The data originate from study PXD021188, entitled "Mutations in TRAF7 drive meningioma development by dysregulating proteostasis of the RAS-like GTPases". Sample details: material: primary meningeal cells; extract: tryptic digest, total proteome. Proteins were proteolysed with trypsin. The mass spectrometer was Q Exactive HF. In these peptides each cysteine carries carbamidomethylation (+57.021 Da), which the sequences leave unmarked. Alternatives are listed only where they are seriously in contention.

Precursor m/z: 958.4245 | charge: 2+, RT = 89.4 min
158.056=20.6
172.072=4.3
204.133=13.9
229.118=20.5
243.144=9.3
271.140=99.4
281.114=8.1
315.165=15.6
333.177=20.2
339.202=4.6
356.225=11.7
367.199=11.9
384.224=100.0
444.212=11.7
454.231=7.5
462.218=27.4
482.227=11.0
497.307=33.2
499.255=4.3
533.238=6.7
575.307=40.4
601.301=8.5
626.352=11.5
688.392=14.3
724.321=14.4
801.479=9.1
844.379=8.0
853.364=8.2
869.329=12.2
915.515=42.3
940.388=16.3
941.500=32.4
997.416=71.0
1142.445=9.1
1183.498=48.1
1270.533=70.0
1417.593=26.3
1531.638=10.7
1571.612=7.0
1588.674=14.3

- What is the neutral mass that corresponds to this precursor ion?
  Take the m/z, subtract 1.00728, multiply what remains by 2, and you get 1914.834 Da.

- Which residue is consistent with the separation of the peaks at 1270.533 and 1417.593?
  The spacing of 147.060 matches phenylalanine (F), whose residue mass is 147.068.

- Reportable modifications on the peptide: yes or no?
  No.

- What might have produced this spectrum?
  LDVGNFSWGSECCTRK
How sure: 0.99

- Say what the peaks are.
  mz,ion
724.321,y5
853.364,y6
940.388,y7
997.416,y8
1183.498,y9
1270.533,y10
1417.593,y11
1531.638,y12
1588.674,y13
229.118,b2
499.255,b5
367.199,b4-H2O
482.227,b5-NH3
271.140,VGN internal

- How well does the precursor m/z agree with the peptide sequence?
  The deviation from the calculated m/z of 958.4249 is -0.4 ppm.

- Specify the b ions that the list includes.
  b2 and b5.

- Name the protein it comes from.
  Small ribosomal subunit protein eS8 (RPS8, P62241), residues 60 to 75.

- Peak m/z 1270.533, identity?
  The peak at m/z 1270.533 is the ion y10, which here means the last 10 residues (SWGSECCTRK), charge 1+.